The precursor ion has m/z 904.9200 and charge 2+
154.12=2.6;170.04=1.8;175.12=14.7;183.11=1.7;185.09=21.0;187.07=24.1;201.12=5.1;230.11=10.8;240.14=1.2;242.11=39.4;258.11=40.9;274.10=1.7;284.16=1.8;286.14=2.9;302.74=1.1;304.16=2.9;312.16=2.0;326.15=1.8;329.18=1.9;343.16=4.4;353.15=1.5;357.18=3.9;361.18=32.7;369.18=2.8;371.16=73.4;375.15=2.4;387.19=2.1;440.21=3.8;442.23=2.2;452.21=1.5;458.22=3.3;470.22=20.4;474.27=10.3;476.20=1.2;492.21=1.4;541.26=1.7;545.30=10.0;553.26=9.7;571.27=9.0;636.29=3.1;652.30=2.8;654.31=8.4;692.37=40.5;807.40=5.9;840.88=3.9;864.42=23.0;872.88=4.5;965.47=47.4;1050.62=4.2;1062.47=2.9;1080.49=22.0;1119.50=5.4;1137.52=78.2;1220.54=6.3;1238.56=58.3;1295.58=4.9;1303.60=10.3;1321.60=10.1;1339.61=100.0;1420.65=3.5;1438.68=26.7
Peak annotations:
mz,ion
175.12,y1 +R
304.16,y2 +E
361.18,y3 +G
474.27,y4 +I
545.30,y5 +A
692.37,y6 +F
807.40,y7 +D
864.42,y8 +G
965.47,y9 +T
1080.49,y10 +D
1137.52,y11 +G
1238.56,y12 +T
1339.61,y13 +T
1438.68,y14 +V
185.09,b2 +(+42.01)-AA
242.11,b3 +G
371.16,b4 +E
470.22,b5 +V
571.27,b6 +T
1119.50,y11-H2O
1321.60,y13-H2O
353.15,b4-H2O
452.21,b5-H2O
553.26,b6-H2O
654.31,b7-H2O
343.16,a4
442.23,a5
183.11,int. VT-H2O
187.07,int. GE
201.12,int. VT
258.11,int. AGE
274.10,int. TGD
286.14,int. GEV
357.18,int. AGEV
375.15,int. TTGD
387.19,int. GEVT
Assignment: (+42.01)-AAGEVTTGDTGDFAIGER [secure]
Elemental formula: C75H117N21O31; Mass error: +1.7 ppm; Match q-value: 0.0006; Species: Chlamydomonas reinhardtii; Precursor neutral mass: 1807.825 Da; Order not shown by the fragments: A1-A2

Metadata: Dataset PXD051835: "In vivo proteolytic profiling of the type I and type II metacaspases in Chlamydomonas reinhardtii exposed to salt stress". The sample derives from Chlamydomonas reinhardtii. The protein sample was treated with trypsin for digestion. The mass spectrometer was Q Exactive HF.